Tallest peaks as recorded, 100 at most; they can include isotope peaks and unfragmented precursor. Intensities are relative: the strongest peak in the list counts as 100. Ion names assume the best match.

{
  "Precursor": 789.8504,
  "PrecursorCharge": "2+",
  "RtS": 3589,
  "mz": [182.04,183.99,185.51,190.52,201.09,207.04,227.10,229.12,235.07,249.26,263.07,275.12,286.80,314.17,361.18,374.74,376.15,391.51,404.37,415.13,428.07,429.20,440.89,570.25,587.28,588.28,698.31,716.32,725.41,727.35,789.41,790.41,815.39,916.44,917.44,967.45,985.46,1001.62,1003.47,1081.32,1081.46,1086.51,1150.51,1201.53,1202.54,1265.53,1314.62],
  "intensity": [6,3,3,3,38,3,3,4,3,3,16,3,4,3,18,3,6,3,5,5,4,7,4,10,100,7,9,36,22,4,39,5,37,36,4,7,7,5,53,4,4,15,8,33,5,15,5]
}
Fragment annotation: y3 (361.18), y5 (587.28), y6 (716.32), y7 (815.39), y8 (916.44), y9 (1003.47), y10 (1150.51), y11 (1265.53), b2 (201.09), b3 (314.17), b4 (429.20), y5-NH3 (570.25), y6-H2O (698.31), y9-H2O (985.46), y10-CH4SO (1086.51), y11-CH4SO (1201.53), y12-CH4SO (1314.62), int(EP) (227.10), int(ID) (229.12), int(M[+15.9949]S) (235.07), int(DM[+15.9949]) (263.07), int(IDM[+15.9949]) (376.15), y5 13C (588.28), y8 13C (917.44), y11-CH4SO 13C (1202.54)
Proposed sequence: AEIDM[+15.9949]STVEPEGER
Reliability: 99%
Theoretical neutral mass: 1577.6879 Da
Matched intensity: 77%
Backbone bonds with an ion: 9 of 13
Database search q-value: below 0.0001
Protein match: Chaperone protein HtpG (htpG, Q8KE61)

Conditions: The sample was obtained from Chlorobaculum tepidum TLS. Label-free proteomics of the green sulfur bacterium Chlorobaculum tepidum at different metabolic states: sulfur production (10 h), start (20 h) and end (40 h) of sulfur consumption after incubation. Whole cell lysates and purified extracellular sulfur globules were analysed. Experimental condition: material: whole cell lysate; time: 40 hours post incubation. Enzymatic digestion was performed using trypsin. Which fragmentation method? HCD.